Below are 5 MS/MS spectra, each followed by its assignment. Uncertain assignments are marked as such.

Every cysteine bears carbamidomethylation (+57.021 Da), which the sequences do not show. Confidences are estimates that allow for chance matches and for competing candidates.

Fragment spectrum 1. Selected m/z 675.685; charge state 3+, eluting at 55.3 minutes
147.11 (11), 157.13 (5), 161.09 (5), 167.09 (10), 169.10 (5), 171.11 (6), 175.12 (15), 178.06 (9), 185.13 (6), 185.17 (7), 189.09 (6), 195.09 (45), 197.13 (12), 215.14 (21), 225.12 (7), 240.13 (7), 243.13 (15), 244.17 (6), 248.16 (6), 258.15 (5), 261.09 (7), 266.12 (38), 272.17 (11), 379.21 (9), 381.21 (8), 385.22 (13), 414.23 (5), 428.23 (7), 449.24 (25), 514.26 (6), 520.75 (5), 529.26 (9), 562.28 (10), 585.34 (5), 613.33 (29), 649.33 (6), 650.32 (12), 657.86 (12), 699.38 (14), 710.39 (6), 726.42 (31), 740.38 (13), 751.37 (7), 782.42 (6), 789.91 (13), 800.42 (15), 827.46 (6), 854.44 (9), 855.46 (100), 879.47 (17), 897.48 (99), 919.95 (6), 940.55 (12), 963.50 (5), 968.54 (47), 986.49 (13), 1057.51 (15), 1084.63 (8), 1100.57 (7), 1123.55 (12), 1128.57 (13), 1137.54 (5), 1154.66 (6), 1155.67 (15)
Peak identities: 147.11 [y1], 248.16 [y2], 385.22 [y3], 699.38 [y6], 800.42 [y7], 897.48 [y8], 449.24 [y8++], 1057.51 [y9], 529.26 [y9++], 650.32 [y11++], 514.26 [b4], 613.33 [b5], 726.42 [b6], 855.46 [b7], 428.23 [b7++], 968.54 [b8], 1128.57 [b9], 782.42 [y7-H2O], 879.47 [y8-H2O], 520.75 [y9-NH3++], 585.34 [a5], 827.46 [a7], 1100.57 [a9], 161.09 [internal-TS-CO], 189.09 [internal-TS], 215.14 [internal-LE-CO], 225.12 [internal-LE-H2O], 243.13 [internal-LE]
First choice: ERDLVLELCPTSNLHTK
Probability correct: 0.50
Other contenders: ERDIVLELCPTSNLHTK (prob. 0.50)
The sequence fits with Ile and with Leu.
Neutral mass: 2024.033 Da

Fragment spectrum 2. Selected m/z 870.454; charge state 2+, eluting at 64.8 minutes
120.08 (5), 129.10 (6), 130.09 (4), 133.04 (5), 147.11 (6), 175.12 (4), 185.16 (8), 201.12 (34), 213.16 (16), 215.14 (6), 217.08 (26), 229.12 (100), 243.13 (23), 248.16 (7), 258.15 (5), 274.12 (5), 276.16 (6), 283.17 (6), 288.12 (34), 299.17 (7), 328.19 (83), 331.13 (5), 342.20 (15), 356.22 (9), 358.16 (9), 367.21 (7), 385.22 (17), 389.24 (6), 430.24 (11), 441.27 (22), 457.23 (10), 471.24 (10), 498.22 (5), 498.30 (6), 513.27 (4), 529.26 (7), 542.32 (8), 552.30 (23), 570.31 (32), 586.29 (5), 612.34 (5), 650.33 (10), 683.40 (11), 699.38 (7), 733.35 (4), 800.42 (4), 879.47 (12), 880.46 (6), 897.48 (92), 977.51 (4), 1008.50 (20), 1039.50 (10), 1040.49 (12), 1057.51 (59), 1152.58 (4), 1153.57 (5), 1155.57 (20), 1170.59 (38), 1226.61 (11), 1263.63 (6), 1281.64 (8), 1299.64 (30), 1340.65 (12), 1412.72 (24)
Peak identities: 147.11 [y1], 248.16 [y2], 385.22 [y3], 498.30 [y4], 612.34 [y5], 699.38 [y6], 800.42 [y7], 897.48 [y8], 1057.51 [y9], 529.26 [y9++], 1170.59 [y10], 1299.64 [y11], 650.33 [y11++], 1412.72 [y12], 229.12 [b2], 328.19 [b3], 441.27 [b4], 570.31 [b5], 683.40 [b6], 129.10 [y1-H2O], 130.09 [y1-NH3], 367.21 [y3-H2O], 879.47 [y8-H2O], 880.46 [y8-NH3], 1039.50 [y9-H2O], 1040.49 [y9-NH3], 1152.58 [y10-H2O], 1153.57 [y10-NH3], 1281.64 [y11-H2O], 552.30 [b5-H2O], 201.12 [a2], 542.32 [a5], 185.16 [internal-LV-CO], 213.16 [internal-LV], 215.14 [internal-LE-CO], 243.13 [internal-LE], 274.12 [internal-LC], 342.20 [internal-VLE], 356.22 [internal-LEL], 513.27 [internal-PTSNL], 133.04 [immonium C(cam)]
First choice: DLVLELCPTSNLHTK
Probability correct: 0.50
Other contenders: DIVLELCPTSNLHTK (prob. 0.50)
The sequence fits with Ile and with Leu.
Neutral mass: 1738.893 Da

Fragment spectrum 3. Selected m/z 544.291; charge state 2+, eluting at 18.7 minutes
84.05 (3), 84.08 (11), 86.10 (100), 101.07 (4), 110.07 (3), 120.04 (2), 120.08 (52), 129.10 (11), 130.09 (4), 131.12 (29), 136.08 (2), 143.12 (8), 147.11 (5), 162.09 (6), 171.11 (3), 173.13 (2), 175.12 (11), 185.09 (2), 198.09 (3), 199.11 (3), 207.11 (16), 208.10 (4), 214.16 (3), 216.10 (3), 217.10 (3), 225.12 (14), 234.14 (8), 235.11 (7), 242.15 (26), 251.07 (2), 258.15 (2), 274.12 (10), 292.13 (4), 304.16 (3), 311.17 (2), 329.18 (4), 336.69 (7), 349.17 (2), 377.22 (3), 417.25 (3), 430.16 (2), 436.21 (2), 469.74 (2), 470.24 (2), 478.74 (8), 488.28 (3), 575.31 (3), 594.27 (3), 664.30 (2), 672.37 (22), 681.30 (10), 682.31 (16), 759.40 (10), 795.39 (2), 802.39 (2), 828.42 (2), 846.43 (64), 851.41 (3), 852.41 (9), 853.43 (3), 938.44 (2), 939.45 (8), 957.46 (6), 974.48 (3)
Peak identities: 175.12 [y1], 304.16 [y2], 417.25 [y3], 488.28 [y4], 575.31 [y5], 672.37 [y6], 336.69 [y6++], 759.40 [y7], 846.43 [y8], 242.15 [b2], 329.18 [b3], 828.42 [y8-H2O], 957.46 [y9-NH3], 478.74 [y9-H2O++], 225.12 [b2-NH3], 311.17 [b3-H2O], 214.16 [a2], 185.09 [internal-SP], 198.09 [internal-QS-H2O], 216.10 [internal-QS], 84.05 [immonium E-H2O], 86.10 [immonium L/I], 101.07 [immonium Q]
First choice: IQSSPSAIER
Probability correct: 0.99
PTMs: none | Explained intensity: 53% | Bond coverage: 8 of 9 | From protein: adenosine deaminase (MXAN_3029, Q1D7Y5) | Neutral mass: 1086.567 Da
Probable co-eluting peptide: FSGISGTSDSK/2 at m/z 543.26, with 147.11 [y1], 234.14 [y2], 235.11 [b2], 292.13 [b3], 349.17 [y3], 436.21 [y4], 594.27 [y6], 681.30 [y7], 851.41 [y9], 938.44 [y10]

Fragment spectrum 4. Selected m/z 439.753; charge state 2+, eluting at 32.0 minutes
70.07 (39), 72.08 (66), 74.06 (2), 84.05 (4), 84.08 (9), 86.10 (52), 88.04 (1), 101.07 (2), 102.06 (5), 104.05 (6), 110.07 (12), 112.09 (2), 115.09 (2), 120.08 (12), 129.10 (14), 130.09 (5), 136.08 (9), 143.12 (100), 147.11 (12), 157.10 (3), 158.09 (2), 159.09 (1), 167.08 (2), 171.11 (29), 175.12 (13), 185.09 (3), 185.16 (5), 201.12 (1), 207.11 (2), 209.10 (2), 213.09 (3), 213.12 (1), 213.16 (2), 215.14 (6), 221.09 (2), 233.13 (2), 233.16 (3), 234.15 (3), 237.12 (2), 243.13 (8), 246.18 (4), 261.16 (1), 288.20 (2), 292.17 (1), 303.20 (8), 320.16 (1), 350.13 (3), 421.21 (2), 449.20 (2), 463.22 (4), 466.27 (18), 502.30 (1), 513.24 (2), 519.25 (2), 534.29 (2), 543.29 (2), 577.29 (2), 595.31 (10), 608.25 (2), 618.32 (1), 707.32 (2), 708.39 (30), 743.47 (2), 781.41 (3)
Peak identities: 147.11 [y1], 246.18 [y2], 303.20 [y3], 466.27 [y4], 595.31 [y5], 708.39 [y6], 171.11 [b2], 129.10 [y1-H2O], 130.09 [y1-NH3], 577.29 [y5-H2O], 143.12 [a2], 157.10 [internal-GV], 185.16 [internal-VL-CO], 213.16 [internal-VL], 215.14 [internal-LE-CO], 221.09 [internal-YG], 243.13 [internal-LE], 320.16 [internal-YGV], 350.13 [internal-EYG], 449.20 [internal-EYGV], 463.22 [internal-LEYG], 72.08 [immonium V], 84.05 [immonium E-H2O], 84.08 [immonium K-NH3], 86.10 [immonium L/I], 102.06 [immonium E], 136.08 [immonium Y]
First choice: AVLEYGVK
Probability correct: 0.99
PTMs: none | Explained intensity: 74% | Bond coverage: 6 of 7 | From protein: adenosine deaminase (MXAN_3029, Q1D7Y5) | Neutral mass: 877.491 Da

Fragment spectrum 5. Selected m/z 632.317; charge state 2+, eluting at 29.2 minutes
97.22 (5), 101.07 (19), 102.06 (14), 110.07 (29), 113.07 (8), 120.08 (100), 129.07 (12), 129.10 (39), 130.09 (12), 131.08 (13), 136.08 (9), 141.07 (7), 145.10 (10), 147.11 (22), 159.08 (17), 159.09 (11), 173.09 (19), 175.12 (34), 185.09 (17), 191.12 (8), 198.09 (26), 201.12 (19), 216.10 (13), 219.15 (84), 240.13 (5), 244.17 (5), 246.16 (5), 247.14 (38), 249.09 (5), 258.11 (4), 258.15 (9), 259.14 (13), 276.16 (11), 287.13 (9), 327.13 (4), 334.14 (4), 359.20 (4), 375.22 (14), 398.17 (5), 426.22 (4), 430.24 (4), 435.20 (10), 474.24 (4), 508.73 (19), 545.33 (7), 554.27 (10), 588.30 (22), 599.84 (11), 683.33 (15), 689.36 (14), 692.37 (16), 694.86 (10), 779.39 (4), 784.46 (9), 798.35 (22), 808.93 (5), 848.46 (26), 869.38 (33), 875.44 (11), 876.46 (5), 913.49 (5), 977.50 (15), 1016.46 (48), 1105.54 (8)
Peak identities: 147.11 [y1], 276.16 [y2], 375.22 [y3], 545.33 [y5], 692.37 [y6], 848.46 [y8], 977.50 [y9], 159.08 [b2], 216.10 [b3], 287.13 [b4], 129.10 [y1-H2O], 130.09 [y1-NH3], 258.15 [y2-H2O], 784.46 [y8-CH4SO], 141.07 [b2-H2O], 198.09 [b3-H2O], 398.17 [b5-H2O], 131.08 [a2], 259.14 [a4], 258.11 [internal-GAE], 102.06 [immonium E]
First choice: GTGAEGVM(ox)AVVEK
Probability correct: 0.99
PTMs: oxidation on M8 | Explained intensity: 30% | Bond coverage: 9 of 12 | From protein: adenosine deaminase (MXAN_3029, Q1D7Y5) | Neutral mass: 1262.619 Da
Probable co-eluting peptide: FVFADEQNHR/2 at m/z 631.80, with 175.12 [y1], 247.14 [b2], 426.22 [y3], 683.33 [y5], 798.35 [y6], 869.38 [y7], 1016.46 [y8]

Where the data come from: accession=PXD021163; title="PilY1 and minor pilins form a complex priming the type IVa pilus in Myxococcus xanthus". Origin (species): Myxococcus xanthus DK 1622. Proteins were proteolysed with trypsin. Spectra were acquired on Q Exactive.